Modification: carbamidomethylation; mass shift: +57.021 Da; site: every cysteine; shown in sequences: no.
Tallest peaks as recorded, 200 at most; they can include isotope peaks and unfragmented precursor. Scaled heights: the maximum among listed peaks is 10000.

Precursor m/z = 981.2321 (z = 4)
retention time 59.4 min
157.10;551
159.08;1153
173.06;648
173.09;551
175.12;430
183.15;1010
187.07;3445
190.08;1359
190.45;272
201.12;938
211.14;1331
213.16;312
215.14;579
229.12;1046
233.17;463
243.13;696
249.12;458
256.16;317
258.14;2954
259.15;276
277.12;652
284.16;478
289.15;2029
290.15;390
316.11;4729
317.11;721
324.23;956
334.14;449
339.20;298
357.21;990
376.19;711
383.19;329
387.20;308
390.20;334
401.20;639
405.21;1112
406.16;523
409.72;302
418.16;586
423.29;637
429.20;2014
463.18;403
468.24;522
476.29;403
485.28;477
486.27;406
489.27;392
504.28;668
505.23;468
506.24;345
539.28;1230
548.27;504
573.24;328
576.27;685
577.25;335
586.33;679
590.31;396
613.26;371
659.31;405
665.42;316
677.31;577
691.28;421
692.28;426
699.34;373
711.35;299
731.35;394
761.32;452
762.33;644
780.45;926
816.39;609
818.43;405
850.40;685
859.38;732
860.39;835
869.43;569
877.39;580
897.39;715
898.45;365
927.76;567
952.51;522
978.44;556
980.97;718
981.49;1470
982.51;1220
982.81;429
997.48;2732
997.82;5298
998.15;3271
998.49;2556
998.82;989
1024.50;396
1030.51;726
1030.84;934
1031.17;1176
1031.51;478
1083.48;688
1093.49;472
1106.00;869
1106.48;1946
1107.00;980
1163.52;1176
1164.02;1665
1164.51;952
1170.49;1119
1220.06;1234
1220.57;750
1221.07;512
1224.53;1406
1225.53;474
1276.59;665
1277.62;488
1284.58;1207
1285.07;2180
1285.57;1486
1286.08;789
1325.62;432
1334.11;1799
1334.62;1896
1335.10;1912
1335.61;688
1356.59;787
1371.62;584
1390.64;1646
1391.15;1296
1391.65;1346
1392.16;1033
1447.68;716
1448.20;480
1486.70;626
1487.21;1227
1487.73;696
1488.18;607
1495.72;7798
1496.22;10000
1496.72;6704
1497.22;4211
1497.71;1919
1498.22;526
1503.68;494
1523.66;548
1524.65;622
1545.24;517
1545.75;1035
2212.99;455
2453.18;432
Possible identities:
1) GEELFTGVVPILVELDGDVNGHKFSVSGEGEGDATYGK | 99%
Modified residues: none | Elemental formula: C173H265N43O61 | Monoisotopic mass: 3920.8956 Da | Error: +0.9 ppm | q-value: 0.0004 | Stretches of unproven order: G1-E2, G7-V8, P10-I11, G17-H22, S25-V26, S27-E29, G30-D33, T35-K38
Ions assigned: 1496.22 -> y29++ M+1 | 1495.72 -> y29++ | 1496.72 -> y29++ M+2 | 997.82 -> y29+++ M+1 | 316.11 -> b3 | 1497.22 -> y29++ M+3 | 187.07 -> b2 | 998.15 -> y29+++ M+2 | 258.14 -> int(TGV) | 997.48 -> y29+++ | 998.49 -> y29+++ M+3 | 1285.07 -> y25++ M+1 | 429.20 -> b4 | 1334.62 -> y26++ M+1 | 1334.11 -> y26++ | 1164.02 -> y23++ M+1 | 1390.64 -> y27++ | 1285.57 -> y25++ M+2 | 1391.65 -> y27++ M+2 | 211.14 -> int(PI) | 1391.15 -> y27++ M+1 | 1220.06 -> y24++ | 539.28 -> y5 | 1487.21 -> y29-H2O++ M+1 | 1284.58 -> y25++ | 1163.52 -> y23++ | 159.08 -> a2 | 1170.49 -> y12 | 405.21 -> int(FTGV) | 229.12 -> int(VE) | 1545.75 -> y30++ M+1 | 1392.16 -> y27++ M+3 | 183.15 -> int(PI-CO) | 357.21 -> int(TGVV) | 324.23 -> int(PIL) | 1164.51 -> y23++ M+2 | 201.12 -> int(VE-CO) | 1106.00 -> y22++ | 1286.08 -> y25++ M+3 | 1356.59 -> y14 | 1220.57 -> y24++ M+1 | 1030.51 -> y30+++ | 317.11 -> b3 M+1 | 897.39 -> y9 | 243.13 -> int(EL) | 576.27 -> b5 | 173.06 -> int(DG) | 401.20 -> a4 | 423.29 -> int(VPIL) | 1486.70 -> y29-H2O++ | 816.39 -> y16++ | 215.14 -> int(EL-CO) | 677.31 -> b6 | 157.10 -> int(GV) | 173.09 -> int(AT) | 468.24 -> y4 | 1545.24 -> y30++ | 1221.07 -> y24++ M+2 | 548.27 -> a5 | 1503.68 -> y15 | 249.12 -> int(FT) | 659.31 -> b6-H2O | 390.20 -> int(ELF) | 256.16 -> int(GVV) | 665.42 -> int(PILVEL) | 213.16 -> int(LV) | 259.15 -> int(TGV) M+1

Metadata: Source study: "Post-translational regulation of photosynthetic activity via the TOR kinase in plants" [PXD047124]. Origin (species): Nicotiana benthamiana. The sample: material: leaf; treatment: AZD-8055 (TOR inhibitor); dose: 10 µM. Digestion was done with trypsin. For these measurements the instrument was Q Exactive and fragmentation was done by HCD.